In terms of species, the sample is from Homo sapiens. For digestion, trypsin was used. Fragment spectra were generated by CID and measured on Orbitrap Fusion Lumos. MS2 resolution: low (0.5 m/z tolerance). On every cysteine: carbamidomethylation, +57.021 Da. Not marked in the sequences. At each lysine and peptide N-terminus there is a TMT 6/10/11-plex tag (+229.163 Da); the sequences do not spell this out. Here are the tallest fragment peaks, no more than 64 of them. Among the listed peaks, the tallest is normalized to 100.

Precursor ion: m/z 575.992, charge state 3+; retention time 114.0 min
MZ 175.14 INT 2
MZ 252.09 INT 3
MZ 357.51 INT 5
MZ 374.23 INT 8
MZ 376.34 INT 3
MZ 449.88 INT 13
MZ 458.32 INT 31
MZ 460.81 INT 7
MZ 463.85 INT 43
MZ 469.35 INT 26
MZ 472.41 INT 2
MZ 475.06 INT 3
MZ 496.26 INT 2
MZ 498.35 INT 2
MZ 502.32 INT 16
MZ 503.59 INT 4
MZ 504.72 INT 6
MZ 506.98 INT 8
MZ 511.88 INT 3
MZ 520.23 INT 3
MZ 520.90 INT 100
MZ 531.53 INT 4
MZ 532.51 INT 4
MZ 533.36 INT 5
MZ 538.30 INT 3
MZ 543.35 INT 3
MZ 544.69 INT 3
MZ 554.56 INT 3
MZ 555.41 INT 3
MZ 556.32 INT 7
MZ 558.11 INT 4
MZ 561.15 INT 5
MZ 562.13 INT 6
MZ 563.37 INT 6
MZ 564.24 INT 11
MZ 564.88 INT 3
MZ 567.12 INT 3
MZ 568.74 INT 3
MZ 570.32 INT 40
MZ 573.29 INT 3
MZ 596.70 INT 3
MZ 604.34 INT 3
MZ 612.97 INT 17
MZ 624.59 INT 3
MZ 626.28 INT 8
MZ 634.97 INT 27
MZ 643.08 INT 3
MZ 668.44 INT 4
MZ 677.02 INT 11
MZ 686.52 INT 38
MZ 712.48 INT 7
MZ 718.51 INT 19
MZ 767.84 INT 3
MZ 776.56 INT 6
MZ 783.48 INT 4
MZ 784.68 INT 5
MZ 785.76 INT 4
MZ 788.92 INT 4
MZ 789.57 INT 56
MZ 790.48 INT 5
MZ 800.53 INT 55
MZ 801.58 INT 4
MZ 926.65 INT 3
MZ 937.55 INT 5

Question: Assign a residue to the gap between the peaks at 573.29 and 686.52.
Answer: The step is 113.23; leucine or isoleucine (L/I) has residue mass 113.08 and matches it.

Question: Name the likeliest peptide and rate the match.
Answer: LDIFAHNLAQAQR
Conf.: 0.99

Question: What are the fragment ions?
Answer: {"175.14": "y(1)", "374.23": "y(3)", "458.32": "b(2)", "463.85": "b(6)++", "469.35": "y(8)++", "502.32": "y(4)", "520.90": "b(7)++", "555.41": "y(5)-H2O", "556.32": "y(5)-NH3", "570.32": "prec-H2O+++", "573.29": "y(5)", "612.97": "b(9)++", "634.97": "y(11)++", "677.02": "b(10)++", "686.52": "y(6)", "712.48": "b(11)++", "718.51": "b(4)", "776.56": "b(12)++", "789.57": "b(5)", "790.48": "b(5) isotope", "800.53": "y(7)", "801.58": "y(7) isotope", "926.65": "b(6)", "937.55": "y(8)"}

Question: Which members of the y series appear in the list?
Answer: y1, y3, y4, y5, y6, y7, y8 and y11.

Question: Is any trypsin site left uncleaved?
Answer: There are none.